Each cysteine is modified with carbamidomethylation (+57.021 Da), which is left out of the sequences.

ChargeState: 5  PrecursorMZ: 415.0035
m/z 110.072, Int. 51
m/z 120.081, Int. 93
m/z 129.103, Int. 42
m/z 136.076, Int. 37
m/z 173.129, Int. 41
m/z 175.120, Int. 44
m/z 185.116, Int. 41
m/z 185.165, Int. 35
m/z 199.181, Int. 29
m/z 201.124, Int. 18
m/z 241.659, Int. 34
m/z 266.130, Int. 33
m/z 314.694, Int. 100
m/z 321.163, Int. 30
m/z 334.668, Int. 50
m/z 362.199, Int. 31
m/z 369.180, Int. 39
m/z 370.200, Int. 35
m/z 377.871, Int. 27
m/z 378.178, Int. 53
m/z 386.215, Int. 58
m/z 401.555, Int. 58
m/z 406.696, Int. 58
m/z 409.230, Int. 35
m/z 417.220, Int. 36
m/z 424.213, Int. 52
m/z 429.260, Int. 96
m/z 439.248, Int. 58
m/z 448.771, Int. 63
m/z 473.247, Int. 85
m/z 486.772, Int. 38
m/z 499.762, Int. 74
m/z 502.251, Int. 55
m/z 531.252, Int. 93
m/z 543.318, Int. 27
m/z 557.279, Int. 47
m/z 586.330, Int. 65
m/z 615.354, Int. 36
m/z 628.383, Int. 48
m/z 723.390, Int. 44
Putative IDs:
1) HLHNPSSGQN(+0.98)FQHLSPNR: 0.80
Observed mass: 2069.981 Da
Identified fragments: 120.081 (Imm-F) | 473.247 (y4+) | 499.762 (y8++) | 586.330 (y5+) | 386.215 (y3+) | 406.696 (b8-H2O++) | 502.251 (b4+) | 110.072 (Imm-H) | 334.668 (b6-H2O++) | 557.279 (y9++) | 723.390 (y6+) | 175.120 (y1+) | 173.129 (internal LS-CO) | 417.220 (y7-H2O++) | 370.200 (b3-H2O+) | 362.199 (y6++) | 201.124 (internal LS)

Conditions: organism=Homo sapiens. Digest: trypsin. Fragmentation used: HCD.